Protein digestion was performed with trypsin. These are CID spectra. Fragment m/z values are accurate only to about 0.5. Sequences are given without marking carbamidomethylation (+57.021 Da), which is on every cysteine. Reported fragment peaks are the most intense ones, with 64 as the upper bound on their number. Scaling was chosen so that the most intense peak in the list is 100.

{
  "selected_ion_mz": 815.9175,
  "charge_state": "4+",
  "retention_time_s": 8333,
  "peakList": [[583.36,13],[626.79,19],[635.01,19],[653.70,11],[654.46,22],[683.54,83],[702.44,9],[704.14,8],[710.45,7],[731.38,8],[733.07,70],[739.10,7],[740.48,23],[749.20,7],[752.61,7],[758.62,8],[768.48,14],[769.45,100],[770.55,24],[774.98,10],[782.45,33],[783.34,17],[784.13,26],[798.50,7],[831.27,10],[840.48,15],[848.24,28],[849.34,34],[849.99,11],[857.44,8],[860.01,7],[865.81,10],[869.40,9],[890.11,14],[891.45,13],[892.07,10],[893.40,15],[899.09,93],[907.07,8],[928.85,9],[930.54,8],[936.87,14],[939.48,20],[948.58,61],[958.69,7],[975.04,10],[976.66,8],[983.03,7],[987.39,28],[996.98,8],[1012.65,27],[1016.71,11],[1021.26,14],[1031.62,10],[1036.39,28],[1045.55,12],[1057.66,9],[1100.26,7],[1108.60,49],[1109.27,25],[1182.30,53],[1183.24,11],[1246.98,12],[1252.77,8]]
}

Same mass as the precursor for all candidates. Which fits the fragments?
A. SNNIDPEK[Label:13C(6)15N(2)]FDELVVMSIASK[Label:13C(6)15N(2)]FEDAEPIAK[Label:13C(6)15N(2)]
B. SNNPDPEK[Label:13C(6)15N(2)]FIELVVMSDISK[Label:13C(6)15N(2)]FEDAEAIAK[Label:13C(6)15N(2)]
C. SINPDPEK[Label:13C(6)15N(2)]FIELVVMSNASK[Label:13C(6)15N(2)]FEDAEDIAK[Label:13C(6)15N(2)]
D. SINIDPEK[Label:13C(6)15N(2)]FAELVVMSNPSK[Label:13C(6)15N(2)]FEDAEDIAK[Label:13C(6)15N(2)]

Answer D: SINIDPEK[Label:13C(6)15N(2)]FAELVVMSNPSK[Label:13C(6)15N(2)]FEDAEDIAK[Label:13C(6)15N(2)].

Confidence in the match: 99%
Peak labels:
583.36	y5
635.01	y11^2
654.46	y6
683.54	b12^2 or y12^2
733.07	b13^2
769.45	y7 or b7
782.45	b14^2
784.13	y14^2
848.24	b15^2
849.34	y15^2
891.45	b16^2
899.09	y16^2
907.07	y24^3
948.58	y17^2 or b17^2
983.03	y26^3
996.98	b18^2
1045.55	y9
1108.60	b20^2
1182.30	b21^2
1246.98	y22^2 or b22^2
1252.77	b11